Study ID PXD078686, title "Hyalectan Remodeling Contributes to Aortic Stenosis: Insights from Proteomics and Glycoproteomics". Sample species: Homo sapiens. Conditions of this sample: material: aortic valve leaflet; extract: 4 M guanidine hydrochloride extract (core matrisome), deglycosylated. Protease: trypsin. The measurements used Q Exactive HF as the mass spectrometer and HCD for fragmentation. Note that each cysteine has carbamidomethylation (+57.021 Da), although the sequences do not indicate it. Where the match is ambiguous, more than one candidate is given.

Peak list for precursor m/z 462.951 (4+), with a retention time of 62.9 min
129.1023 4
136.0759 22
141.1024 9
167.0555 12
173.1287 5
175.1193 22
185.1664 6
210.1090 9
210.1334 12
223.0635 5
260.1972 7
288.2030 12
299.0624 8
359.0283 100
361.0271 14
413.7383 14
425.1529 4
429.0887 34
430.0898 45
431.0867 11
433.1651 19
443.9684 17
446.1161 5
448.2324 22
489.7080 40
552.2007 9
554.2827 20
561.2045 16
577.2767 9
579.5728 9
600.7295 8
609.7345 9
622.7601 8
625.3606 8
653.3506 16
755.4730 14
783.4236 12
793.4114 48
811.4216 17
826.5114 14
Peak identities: 448.2324 (y3), 136.0759 (imm Y), 175.1193 (y1), 561.2045 (y8++), 288.2030 (y2), 552.2007 (y8-H2O++), 577.2767 (y4), 609.7345 (y9++), 600.7295 (y9-H2O++), 173.1287 (a2)
Candidate peptides:
  ISETSLPPDMYECLR, carrying a calcium ion in place of two protons (+37.947 Da) at an undetermined site, probability 0.40